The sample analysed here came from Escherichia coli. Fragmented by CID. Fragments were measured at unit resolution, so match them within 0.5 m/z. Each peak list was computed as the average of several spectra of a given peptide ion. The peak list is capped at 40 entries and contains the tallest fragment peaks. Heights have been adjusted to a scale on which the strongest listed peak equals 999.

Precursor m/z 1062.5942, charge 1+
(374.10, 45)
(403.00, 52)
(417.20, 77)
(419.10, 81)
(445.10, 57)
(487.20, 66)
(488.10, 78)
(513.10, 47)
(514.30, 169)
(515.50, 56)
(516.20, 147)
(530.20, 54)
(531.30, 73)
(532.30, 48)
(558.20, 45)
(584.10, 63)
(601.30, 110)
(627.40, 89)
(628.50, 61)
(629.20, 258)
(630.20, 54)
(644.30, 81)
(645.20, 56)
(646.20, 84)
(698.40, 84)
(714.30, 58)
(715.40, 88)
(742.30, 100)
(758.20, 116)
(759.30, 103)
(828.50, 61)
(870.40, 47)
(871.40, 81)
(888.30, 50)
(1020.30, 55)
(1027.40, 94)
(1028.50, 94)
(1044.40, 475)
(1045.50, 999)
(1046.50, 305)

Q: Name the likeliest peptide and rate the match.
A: YAIALNLER
Certainty: secure, 99%

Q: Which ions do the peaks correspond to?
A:
419.10  b4
514.30  b5-H2O
644.30  y5
646.20  b6
698.40  y6-NH3
715.40  y6
870.40  b8-H2O
1044.40  parent-H2O
1045.50  parent-NH3

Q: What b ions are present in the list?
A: b4 and b6.